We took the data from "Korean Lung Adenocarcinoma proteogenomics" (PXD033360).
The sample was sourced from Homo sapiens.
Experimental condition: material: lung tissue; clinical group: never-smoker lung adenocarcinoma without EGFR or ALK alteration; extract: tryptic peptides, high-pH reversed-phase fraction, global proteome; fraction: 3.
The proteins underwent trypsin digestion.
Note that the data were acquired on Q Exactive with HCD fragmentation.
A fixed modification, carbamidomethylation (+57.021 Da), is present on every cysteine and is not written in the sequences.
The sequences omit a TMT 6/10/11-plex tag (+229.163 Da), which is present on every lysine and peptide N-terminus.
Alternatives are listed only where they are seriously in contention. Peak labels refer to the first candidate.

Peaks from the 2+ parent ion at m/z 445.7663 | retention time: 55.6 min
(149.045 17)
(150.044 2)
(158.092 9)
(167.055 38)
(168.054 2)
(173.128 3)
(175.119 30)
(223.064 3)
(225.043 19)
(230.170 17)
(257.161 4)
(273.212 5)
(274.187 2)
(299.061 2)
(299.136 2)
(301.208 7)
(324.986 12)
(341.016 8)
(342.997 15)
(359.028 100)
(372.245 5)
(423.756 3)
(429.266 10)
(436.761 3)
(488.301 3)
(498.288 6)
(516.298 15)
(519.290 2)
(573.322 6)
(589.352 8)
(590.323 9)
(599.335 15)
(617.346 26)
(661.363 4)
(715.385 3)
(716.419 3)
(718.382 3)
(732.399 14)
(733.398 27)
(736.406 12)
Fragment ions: y_1 +R (175.12); y_2 +V (274.19); y_5 +GST (519.29); y_6 +A (590.32); b_1 +A (301.21); b_2 +A (372.25); b_3 +G (429.27); b_4 +S (516.30); b_5 +T (617.35); b_6 +V (716.42); y_1-NH3 (158.09); y_2-NH3 (257.16); b_4-H2O (498.29); b_5-H2O (599.34); a_1 (273.21); a_4 (488.30); a_5 (589.35); p-H2O^2 (436.76); tag ion (230.17)
Call: AAGSTVR
Probability correct: 99%
Formula: C34[13C]4H68N11[15N]O12
Precursor mass error: -0.4 ppm
Intensity explained: 38%
Cleavages seen: 6 of 6
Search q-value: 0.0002
Protein's organism: Homo sapiens
Stretches of unproven order: none